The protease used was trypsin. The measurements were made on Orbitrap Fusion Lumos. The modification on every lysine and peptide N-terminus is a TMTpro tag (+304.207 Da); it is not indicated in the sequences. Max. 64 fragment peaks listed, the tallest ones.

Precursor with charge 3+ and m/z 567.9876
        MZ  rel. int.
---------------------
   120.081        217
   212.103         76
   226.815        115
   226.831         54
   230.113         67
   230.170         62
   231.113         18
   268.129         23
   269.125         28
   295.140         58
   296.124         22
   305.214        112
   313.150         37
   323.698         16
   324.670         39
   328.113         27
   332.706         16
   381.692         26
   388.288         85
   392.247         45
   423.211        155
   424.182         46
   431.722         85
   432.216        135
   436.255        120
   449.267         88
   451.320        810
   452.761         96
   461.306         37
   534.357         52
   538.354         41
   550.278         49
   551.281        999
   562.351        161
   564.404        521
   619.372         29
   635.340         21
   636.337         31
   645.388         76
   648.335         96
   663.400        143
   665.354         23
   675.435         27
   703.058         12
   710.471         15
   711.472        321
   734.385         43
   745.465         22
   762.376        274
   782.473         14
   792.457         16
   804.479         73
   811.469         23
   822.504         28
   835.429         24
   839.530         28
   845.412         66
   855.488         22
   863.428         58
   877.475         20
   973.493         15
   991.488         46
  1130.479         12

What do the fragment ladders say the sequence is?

The uncharged mass of the precursor at m/z 567.9876 (3+) is 1700.941 Da.

y series (read from the C-terminus; start 19.018, water plus a proton):
y1 451.320: +432.302 = K(+304.21)
y2 564.404: +113.084 = L/I
y3 711.472: +147.068 = F
y4 839.530: +128.058 = Q
From: last y ion; to: whole peptide (MH+); difference: 862.42 = a gap (residues unknown)

b series, read from the N-terminus, beginning at a proton (1.007):
b1 436.255: +435.248 = M with the terminal +304.21
b2 551.281: +115.026 = D
b3 648.335: +97.054 = P
b4 762.376: +114.041 = N
b5 863.428: +101.052 = T
b6 991.488: +128.060 = Q
Mass difference, last b ion to MH+ minus H2O: 692.45 = a gap (residues unknown)

The matching peptide is MDPNTQFLK; 1700.942 Da is its calculated mass. Note that the steps do not separate L from I.

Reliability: near certain, 99%
Ion assignments:
ion	m/z
imm F	120.081
int PN	212.103
int TQ	230.113
int PNT-H2O	295.140
intact tag	305.214
int PNT	313.150
b1	436.255
y1	451.320
b2	551.281
y2	564.404
b3	648.335
y3	711.472
a4	734.385
b4	762.376
y4-NH3	822.504
a5	835.429
y4	839.530
b5-H2O	845.412
b5	863.428
b6	991.488